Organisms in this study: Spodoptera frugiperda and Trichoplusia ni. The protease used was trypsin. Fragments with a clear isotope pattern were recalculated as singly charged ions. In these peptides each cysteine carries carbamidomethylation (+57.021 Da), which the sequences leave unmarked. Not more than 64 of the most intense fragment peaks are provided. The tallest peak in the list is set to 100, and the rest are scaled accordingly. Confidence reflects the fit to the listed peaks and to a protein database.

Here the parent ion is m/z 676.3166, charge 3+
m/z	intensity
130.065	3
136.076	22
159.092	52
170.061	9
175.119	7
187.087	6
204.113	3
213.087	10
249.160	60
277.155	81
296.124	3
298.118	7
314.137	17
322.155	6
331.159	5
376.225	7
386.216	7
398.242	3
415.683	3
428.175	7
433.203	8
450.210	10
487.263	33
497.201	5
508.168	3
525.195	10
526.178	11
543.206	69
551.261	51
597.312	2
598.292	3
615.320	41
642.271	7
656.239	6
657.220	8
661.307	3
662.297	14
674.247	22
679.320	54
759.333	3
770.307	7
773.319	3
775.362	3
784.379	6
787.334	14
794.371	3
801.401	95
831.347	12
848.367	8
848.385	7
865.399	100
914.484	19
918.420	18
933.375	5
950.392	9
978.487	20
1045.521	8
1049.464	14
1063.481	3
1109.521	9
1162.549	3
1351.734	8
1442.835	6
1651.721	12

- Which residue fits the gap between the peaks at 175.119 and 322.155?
  Observed difference: 147.036. Matching residue: methionine (M) with oxidation. Residue mass: 147.035.

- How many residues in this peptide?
  16 residues in total.

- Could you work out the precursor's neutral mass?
  Applying (m/z − 1.00728) × 3 yields 2025.928 Da.

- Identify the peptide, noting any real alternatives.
  YLVPDTNDMIWQTQM(ox)R (near certain)

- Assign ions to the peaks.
  y1 175.119 | y2 322.155 | y3 450.210 | y4 551.261 | y5 679.320 | y6 865.399 | y6(2+) 433.203 | y7 978.487 | y8 1109.521 | y13 1651.721 | b2 277.155 | b3 376.225 | b8 918.420 | b9 1049.464 | b10 1162.549 | y3-CH4SO 386.216 | y4-CH4SO 487.263 | y5-CH4SO 615.320 | y5-H2O 661.307 | y5-NH3 662.297 | y5-H2O(2+) 331.159 | y6-CH4SO 801.401 | y6-NH3 848.367 | y7-CH4SO 914.484 | y8-CH4SO 1045.521 | a2 249.160 | int. PD 213.087 | int. PDT-H2O 296.124 | int. PDT 314.137 | int. PDTN 428.175 | int. PDTND 543.206 | int. PDTNDM 674.247 | immonium Y 136.076 | immonium W 159.092

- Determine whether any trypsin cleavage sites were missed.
  No missed sites.

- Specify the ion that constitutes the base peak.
  The ion y6 accounts for m/z 865.399: the last 6 residues (WQTQMR), charge 1+.

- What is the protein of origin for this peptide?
  KH domain-containing, RNA-binding, signal transduction-associated protein 2 isoform X1 (LOC118277122, A0A9R0DFV0, Spodoptera frugiperda), residues 198 to 213 (not unique: other genes encoding it, 1).

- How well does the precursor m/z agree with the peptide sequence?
  Expected m/z 676.3169; deviation -0.4 ppm.